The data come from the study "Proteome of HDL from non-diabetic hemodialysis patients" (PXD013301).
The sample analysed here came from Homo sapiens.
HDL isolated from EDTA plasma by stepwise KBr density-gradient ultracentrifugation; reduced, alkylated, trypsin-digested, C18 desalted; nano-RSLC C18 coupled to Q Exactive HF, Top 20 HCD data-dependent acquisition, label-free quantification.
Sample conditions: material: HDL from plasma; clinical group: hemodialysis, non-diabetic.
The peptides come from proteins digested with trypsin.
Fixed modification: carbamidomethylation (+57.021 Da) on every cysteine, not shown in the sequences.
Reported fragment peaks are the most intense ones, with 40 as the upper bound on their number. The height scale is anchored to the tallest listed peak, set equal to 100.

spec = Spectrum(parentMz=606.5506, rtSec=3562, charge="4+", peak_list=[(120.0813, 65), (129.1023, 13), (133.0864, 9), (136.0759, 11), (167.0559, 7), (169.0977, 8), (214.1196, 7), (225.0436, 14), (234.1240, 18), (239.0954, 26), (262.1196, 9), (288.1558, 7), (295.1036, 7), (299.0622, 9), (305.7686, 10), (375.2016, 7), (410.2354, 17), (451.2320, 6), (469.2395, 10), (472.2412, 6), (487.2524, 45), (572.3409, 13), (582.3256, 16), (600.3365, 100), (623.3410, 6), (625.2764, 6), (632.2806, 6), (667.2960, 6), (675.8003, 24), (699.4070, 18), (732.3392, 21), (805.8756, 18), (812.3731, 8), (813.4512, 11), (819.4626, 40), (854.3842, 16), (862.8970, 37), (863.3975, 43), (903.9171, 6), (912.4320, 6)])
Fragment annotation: 732.3392 y12++, 805.8756 y13++, 862.8970 y14++, 699.4070 b7, 813.4512 b8, 129.1023 y1-H2O, 472.2412 y4-H2O, 854.3842 y14-NH3++, 120.0813 immonium F, 863.3975 y14++ iso1
Top candidate: KSLADLANFTPFPDEWTVEDK [tentative, 60%]
Neutral mass: 2422.173 Da